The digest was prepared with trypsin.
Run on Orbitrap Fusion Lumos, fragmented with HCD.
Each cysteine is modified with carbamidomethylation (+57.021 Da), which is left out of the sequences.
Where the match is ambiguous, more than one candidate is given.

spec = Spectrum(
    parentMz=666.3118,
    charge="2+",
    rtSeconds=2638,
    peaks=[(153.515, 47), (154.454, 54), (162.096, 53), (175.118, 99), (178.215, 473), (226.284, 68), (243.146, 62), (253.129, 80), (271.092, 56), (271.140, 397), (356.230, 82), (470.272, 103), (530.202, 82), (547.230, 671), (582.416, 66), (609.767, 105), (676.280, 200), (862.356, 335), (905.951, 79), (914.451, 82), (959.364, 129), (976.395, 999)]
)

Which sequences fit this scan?
LK(gg)NWEPCDR - confident, 99%

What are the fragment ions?
175.118 [y(1)] | 356.230 [b(2)] | 470.272 [b(3)] | 530.202 [y(4)-NH3] | 547.230 [y(4)] | 609.767 [y(8)^2] | 676.280 [y(5)] | 862.356 [y(6)] | 959.364 [y(7)-NH3] | 976.395 [y(7)]

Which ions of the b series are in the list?
b2 and b3.

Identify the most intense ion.
m/z: 976.395 | Ion: y(7) | Description: the last 7 residues (NWEPCDR), charge 1+